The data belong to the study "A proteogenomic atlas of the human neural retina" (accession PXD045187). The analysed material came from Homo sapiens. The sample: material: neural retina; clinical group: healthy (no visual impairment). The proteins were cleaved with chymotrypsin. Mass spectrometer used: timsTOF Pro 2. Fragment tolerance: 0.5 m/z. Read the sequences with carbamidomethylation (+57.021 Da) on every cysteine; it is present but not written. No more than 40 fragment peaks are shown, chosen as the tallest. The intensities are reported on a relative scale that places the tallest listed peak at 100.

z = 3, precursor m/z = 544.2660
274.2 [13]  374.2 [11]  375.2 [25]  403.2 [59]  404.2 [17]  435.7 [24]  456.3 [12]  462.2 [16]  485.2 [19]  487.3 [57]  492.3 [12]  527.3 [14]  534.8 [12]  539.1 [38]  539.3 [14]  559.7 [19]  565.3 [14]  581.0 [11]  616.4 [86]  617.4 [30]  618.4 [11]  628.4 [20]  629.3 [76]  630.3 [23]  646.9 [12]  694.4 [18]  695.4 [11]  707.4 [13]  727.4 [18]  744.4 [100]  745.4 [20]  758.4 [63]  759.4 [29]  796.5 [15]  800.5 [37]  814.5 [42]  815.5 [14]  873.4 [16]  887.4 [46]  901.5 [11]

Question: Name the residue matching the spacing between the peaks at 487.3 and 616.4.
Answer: Between the peaks lies a gap of 129.1, matching glutamate (E), for which the residue mass is 129.0.

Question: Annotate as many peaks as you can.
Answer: 374.2 is y3, 487.3 is y4, 616.4 is y5, 744.4 is y6, 873.4 is y7, 403.2 is b3, 758.4 is b6, 887.4 is b7, 707.4 is b11++, 727.4 is y6-NH3, 375.2 is a3, 629.3 is b5 or b10++, 404.2 is b3 iso1, 617.4 is y5 iso1, 745.4 is y6 iso1, 759.4 is b6 iso1

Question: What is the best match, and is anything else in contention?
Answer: RM[Oxidation]VPEEEQELRAQ
Confidence: 99%